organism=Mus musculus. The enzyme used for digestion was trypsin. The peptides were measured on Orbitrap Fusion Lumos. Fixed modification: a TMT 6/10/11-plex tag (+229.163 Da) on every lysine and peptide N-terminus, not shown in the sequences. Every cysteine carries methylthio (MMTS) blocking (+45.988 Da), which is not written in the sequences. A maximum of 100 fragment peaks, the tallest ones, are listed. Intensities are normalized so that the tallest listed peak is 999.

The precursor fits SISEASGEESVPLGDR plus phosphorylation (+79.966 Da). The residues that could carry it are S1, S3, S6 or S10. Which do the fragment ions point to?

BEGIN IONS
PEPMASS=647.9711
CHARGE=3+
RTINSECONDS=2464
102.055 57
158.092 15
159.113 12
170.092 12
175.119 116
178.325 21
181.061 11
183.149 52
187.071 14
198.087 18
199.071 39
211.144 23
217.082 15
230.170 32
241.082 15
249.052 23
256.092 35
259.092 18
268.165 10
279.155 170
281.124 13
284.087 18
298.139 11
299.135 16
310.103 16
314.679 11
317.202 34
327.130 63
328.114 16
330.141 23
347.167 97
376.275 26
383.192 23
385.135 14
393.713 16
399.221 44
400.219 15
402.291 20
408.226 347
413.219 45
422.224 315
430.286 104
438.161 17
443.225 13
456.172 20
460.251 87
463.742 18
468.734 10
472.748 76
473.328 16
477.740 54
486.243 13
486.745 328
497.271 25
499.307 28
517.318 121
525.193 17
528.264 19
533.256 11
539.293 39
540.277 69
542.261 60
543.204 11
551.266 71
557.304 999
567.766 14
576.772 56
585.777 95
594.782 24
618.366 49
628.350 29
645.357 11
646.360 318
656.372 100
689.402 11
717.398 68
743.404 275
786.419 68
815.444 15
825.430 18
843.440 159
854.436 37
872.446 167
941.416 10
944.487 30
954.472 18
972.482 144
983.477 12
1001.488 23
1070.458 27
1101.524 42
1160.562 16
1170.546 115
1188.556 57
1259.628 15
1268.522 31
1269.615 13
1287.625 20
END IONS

Checked against b3 at 517.318, b4 at 646.360 and b5 at 717.398: S6 fits, no fit for S3. When tested against y7 at 743.404, y8 at 872.446 and b8 at 1070.458, the placement at S6 holds and the placement at S10 does not. Evidence: b2 at 430.286, b3 at 517.318 and b4 at 646.360. Fits S6. Does not fit S1. The modification is on S6: SISEAS(+79.97)GEESVPLGDR.

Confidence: secure, 99%
Annotation:
y5 557.304
b4 646.360
y7 743.404
y5++ 279.155
y8 872.446
b7-H3PO4 843.440
b8-H3PO4 972.482
b3 517.318
y1 175.119
b2 430.286
y6 656.372
y3 347.167
y4 460.251
y5-NH3 540.277
b5 717.398
b6-H3PO4 786.419
b10-H3PO4 1188.556
immonium E 102.055
int PL-CO 183.149
a4 618.366
b9-H3PO4 1101.524
int SE-H2O 199.071
y5-H2O 539.293
y8-H2O 854.436
b1 317.202
cleaved tag 230.170
b10-H2O 1268.522
b4-H2O 628.350
b3-H2O 499.307
b8 1070.458
y3-NH3 330.141
int PLGD 383.192
int PL 211.144
y9 1001.488
b11-H3PO4 1287.625
a2 402.291
int EE 259.092
int SE 217.082
int EE-H2O 241.082
y1-NH3 158.092
int GE 187.071
y4-NH3 443.225
y9-H2O 983.477
a5 689.402
b7 941.416
int PLG 268.165